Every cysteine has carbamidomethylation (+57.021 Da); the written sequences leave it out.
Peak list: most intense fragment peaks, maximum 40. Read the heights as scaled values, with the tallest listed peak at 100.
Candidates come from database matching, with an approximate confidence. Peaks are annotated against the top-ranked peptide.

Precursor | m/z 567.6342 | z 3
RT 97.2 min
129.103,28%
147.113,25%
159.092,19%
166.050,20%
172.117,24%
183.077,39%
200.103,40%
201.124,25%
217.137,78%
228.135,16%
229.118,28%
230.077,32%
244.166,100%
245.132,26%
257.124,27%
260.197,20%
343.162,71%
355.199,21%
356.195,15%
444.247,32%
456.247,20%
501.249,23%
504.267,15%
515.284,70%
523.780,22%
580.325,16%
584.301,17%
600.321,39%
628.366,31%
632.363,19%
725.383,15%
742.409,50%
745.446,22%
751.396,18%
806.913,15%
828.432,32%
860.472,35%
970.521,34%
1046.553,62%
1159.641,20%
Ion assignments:
  147.113 y1+ +K
  260.197 y2+ +L
  504.267 y4+ +DE
  632.363 y5+ +K
  745.446 y6+ +I
  860.472 y7+ +N(+0.98)
  1046.553 y8+ +W
  523.780 y8++
  1159.641 y9+ +I
  580.325 y9++
  751.396 y12++ +NDL
  200.103 b2+ +AQ
  129.103 y1-H2O+
  806.913 y13-NH3++
  183.077 b2-NH3+
  343.162 NDL internal
  456.247 NDLI internal
  159.092 imm W
Potential peptides:
* AQNDLIWN(+0.98)IKDELK (99%)
Modified residues: deamidation on N8 | Elemental formula: C76H121N19O25 | Precursor error: +1.6 ppm | Intensity explained: 40% | From protein: Poly [ADP-ribose] polymerase 1 (PARP1, P09874) | Organism: Homo sapiens | Stretches of unproven order: A1-Q2, N3-L5, D11-E12

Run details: The sample material stems from Homo sapiens. Recorded for this sample: method: label-free. Proteins were subjected to digestion with trypsin. Fragmentation technique: HCD.